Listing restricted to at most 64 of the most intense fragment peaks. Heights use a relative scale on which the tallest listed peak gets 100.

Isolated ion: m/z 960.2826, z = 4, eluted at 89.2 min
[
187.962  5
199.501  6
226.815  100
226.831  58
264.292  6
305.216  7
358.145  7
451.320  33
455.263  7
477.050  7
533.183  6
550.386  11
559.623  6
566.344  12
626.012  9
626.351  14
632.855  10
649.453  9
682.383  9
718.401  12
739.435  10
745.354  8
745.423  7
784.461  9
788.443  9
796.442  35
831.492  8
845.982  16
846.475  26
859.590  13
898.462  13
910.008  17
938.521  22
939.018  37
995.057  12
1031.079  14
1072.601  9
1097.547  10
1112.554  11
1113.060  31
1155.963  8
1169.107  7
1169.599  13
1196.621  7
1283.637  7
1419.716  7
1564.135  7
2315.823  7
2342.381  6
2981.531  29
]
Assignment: (+304.21)-DK(+304.21)PEDAVLDVQGIATVTPAIVQACTQDK(+304.21) [0.90]
Share of listed intensity explained: 33%
Backbone bonds with an ion: 12 of 27
Neutral mass: 3837.101 Da
Order not fixed by the main ion series: D1-A6, L8-D9, A14-I20, Q22-A23, C24-Q26
Explained peaks:
[
187.962  5 ?
199.501  6 ?
226.815  100 ?
226.831  58 ?
264.292  6 ?
305.216  7 whole tag
358.145  7 ?
451.320  33 y1
455.263  7 ?
477.050  7 ?
533.183  6 ?
550.386  11 ?
559.623  6 ?
566.344  12 y2
626.012  9 ?
626.351  14 ?
632.855  10 b6 2+
649.453  9 ?
682.383  9 b7 2+
718.401  12 ?
739.435  10 ?
745.354  8 ?
745.423  7 ?
784.461  9 ?
788.443  9 ?
796.442  35 b9 2+
831.492  8 ?
845.982  16 b10 2+
846.475  26 ?
859.590  13 ?
898.462  13 y5
910.008  17 b11 2+
938.521  22 b12 2+
939.018  37 b12 2+ isotope
995.057  12 b13 2+
1031.079  14 ?
1072.601  9 b15-NH3 2+
1097.547  10 y7
1112.554  11 ?
1113.060  31 ?
1155.963  8 ?
1169.107  7 ?
1169.599  13 ?
1196.621  7 y8
1283.637  7 ?
1419.716  7 ?
1564.135  7 ?
2315.823  7 ?
2342.381  6 ?
2981.531  29 ?
]

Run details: Proteins were cut into peptides with trypsin. The measurements were made on Orbitrap Fusion Lumos.